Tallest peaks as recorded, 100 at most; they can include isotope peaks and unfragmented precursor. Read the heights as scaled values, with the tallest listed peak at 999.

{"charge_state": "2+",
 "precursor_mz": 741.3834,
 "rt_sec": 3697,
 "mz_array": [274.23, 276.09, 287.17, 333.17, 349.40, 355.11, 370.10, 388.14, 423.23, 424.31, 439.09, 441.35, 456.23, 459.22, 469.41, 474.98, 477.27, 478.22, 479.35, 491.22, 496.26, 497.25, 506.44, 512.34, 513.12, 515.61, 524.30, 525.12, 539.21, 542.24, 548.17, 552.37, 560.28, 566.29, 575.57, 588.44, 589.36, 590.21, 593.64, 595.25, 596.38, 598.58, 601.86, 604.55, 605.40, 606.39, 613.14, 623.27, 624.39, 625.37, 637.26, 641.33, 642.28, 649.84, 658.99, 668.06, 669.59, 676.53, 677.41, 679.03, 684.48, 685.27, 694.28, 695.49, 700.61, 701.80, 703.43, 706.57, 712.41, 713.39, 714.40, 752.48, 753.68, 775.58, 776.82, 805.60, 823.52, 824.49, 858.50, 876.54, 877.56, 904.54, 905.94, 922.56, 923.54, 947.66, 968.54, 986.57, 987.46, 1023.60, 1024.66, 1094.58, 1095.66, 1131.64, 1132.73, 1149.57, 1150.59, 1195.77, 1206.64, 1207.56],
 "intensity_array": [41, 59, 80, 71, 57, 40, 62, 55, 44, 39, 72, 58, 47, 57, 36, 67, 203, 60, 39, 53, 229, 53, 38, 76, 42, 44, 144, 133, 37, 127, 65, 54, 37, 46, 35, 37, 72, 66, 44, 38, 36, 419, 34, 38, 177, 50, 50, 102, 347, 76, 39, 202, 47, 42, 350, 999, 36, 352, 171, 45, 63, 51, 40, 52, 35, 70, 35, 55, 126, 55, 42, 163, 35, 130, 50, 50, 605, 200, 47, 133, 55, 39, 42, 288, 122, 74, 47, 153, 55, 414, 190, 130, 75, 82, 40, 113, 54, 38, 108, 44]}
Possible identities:
1. GGGDTATVAKKYGKE | confident, 99%
Modifications: none
Precursor mass error: +0.1 ppm
Intensity explained: 62%
Bonds covered: 11 of 14
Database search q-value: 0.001
Source protein: Phosphoglycerate kinase (pgk1, O60101)
Order not fixed by the main ion series: G1-D4
Fragment assignments: 668.06 = b14++ | 823.52 = y7 | 598.58 = y11++ | 1023.60 = y9 | 658.99 = b14-H2O++ | 624.39 = y5 | 922.56 = y8 | 496.26 = y4 | 641.33 = b8-H2O | 824.49 = y7 iso1 | 1024.66 = y9 iso1 | 752.48 = y6 | 986.57 = b11 | 1094.58 = y10 | 542.24 = b7-H2O | 712.41 = b9-H2O | 923.54 = y8 iso1 | 1149.57 = b12 | 1206.64 = b13 | 1131.64 = b12-H2O | 287.17 = b4 | 625.37 = y5 iso1 | 1095.66 = y10 iso1 | 333.17 = y3 | 370.10 = b5-H2O | 276.09 = y2 | 459.22 = b6 | 987.46 = b11 iso1 | 388.14 = b5 | 713.39 = b9-H2O iso1 | 1150.59 = b12 iso1 | 497.25 = y4 iso1 | 858.50 = b10 | 642.28 = b8-H2O iso1 | 968.54 = b11-H2O | 1207.56 = b13 iso1 | 1132.73 = b12-H2O iso1 | 904.54 = y8-H2O | 1195.77 = y11 | 560.28 = b7

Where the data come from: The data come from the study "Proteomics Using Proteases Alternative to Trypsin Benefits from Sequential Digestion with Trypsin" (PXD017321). Source species: Schizosaccharomyces pombe OY26. Sample details: strain: oy26; material: whole cell lysate; extract: in-gel digest with GluC. Proteins were cut into peptides with Glu-C. Precursors were fragmented using CID; instrument: LTQ Orbitrap Elite. Expect fragment mass errors of up to 0.5 m/z.